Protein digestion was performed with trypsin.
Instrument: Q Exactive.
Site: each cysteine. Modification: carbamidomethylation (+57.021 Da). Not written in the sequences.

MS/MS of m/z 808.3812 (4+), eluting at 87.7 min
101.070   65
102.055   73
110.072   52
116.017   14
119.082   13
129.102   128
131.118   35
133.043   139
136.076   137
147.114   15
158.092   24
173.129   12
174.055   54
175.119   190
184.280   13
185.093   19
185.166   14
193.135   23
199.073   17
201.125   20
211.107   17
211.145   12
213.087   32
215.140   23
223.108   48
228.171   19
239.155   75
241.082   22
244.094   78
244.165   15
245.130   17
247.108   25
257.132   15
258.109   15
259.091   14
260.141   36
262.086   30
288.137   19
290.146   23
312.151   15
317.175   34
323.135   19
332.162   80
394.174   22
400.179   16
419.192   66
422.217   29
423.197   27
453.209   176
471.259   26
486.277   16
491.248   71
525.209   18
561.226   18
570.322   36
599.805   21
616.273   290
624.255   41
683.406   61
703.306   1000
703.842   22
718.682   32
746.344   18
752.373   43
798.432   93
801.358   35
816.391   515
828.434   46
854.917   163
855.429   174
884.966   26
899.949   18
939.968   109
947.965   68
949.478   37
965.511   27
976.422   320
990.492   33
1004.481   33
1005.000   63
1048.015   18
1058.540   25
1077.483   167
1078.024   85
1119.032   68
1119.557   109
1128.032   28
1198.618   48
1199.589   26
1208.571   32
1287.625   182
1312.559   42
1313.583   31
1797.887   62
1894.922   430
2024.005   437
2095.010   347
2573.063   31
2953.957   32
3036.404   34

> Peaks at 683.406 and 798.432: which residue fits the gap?
Here the gap is 115.026, a match for aspartate (D) with its residue mass of 115.027.

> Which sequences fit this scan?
{"VKDQVIDIM[+15.9949]SWIHESVQETCLSYYDR": "confident"}

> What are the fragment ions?
imm(Q): 101.070
imm(E): 102.055
imm(H): 110.072
imm(C(cam)): 133.043
imm(Y): 136.076
y1-NH3: 158.092
LS-CO internal: 173.129
y1: 175.119
LS internal: 201.125
b2-NH3: 211.145
b2: 228.171
DQ internal: 244.094
QE internal: 258.109
TC internal: 262.086
y2: 290.146
y3: 453.209
b4: 471.259
b5: 570.322
y4: 616.273
b6: 683.406
y5: 703.306
b19+++: 752.373
b7: 798.432
y6: 816.391
b16-H2O++: 939.968
y7: 976.422
b15: 1797.887

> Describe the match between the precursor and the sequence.
The error is -3.2 ppm, given a calculated m/z of 808.3838.

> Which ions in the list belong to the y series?
y1, y2, y3, y4, y5, y6 and y7.

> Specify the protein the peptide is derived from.
Male fertility factor kl3 (kl-3, A8Y5B7), residues 3104 to 3129.

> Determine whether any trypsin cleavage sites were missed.
Yes, 1: after K2.